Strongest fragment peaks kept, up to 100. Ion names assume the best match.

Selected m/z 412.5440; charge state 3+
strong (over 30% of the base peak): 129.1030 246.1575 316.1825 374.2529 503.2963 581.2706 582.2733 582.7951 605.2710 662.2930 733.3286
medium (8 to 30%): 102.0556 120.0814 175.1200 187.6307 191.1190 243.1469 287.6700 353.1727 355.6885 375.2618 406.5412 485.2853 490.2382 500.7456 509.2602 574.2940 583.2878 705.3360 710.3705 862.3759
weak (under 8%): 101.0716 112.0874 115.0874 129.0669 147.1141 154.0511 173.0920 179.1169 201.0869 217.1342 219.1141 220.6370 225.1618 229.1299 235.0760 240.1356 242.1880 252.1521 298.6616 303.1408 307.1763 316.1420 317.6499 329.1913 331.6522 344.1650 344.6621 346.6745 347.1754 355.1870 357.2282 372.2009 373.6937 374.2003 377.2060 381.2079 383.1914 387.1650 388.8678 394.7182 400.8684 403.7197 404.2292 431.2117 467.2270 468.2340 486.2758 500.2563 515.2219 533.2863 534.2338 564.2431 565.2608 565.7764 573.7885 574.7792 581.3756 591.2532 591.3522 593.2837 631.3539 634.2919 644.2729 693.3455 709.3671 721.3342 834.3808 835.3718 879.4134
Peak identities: 175.1200 -> y(1); 246.1575 -> y(2); 374.2529 -> y(3); 187.6307 -> y(3)++; 503.2963 -> y(4); 252.1521 -> y(4)++; 287.6700 -> y(5)++; 631.3539 -> y(6); 316.1825 -> y(6)++; 373.6937 -> y(7)++; 431.2117 -> y(8)++; 509.2602 -> y(9)++; 582.7951 -> y(10)++; 388.8678 -> y(10)+++; 219.1141 -> b(2); 490.2382 -> b(4); 605.2710 -> b(5); 303.1408 -> b(5)++; 662.2930 -> b(6); 331.6522 -> b(6)++; 733.3286 -> b(7); 862.3759 -> b(8); 229.1299 -> y(2)-NH3; 357.2282 -> y(3)-NH3; 179.1169 -> y(3)-NH3++; 485.2853 -> y(4)-H2O; 486.2758 -> y(4)-NH3; 243.1469 -> y(4)-H2O++; 307.1763 -> y(6)-H2O++; 500.2563 -> y(9)-H2O++; 500.7456 -> y(9)-NH3++; 573.7885 -> y(10)-H2O++; 644.2729 -> b(6)-H2O; 191.1190 -> a(2); 705.3360 -> a(7); 834.3808 -> a(8); 406.5412 -> parent-H2O+++; 101.0716 -> int GA-CO; 129.0669 -> int GA; 173.0920 -> int AE-CO; 201.0869 -> int AE; 387.1650 -> int RDD; 534.2338 -> int FRDD; 102.0556 -> imm E; 112.0874 -> imm R-NH3; 120.0814 -> imm F
Top candidate: AFRDDGAEKAR - 99%
Formula: C51H82N18O18 | Calculated monoisotopic mass: 1234.6054 Da | Intensity explained: 60% | Bond coverage: 10 of 10 | Protein match: Acetylglutamate kinase (argB, A0A8S0XVE9) | Residues: 2-12 | Taxon: Acididesulfobacillus acetoxydans | Precursor neutral mass: 1234.610 Da | Order not shown by the fragments: none

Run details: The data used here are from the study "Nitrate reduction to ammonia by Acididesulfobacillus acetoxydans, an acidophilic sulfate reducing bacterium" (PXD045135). The specimen is from Acididesulfobacillus acetoxydans. Experimental condition: strain: DSM 29876; material: cells; medium: anoxic basal medium with glycerol and yeast extract; time: mid-exponential phase; treatment: sulfate as electron acceptor (20 mM sulfate). Protein cleavage by trypsin. Spectra were recorded on Orbitrap Exploris 480 using HCD fragmentation.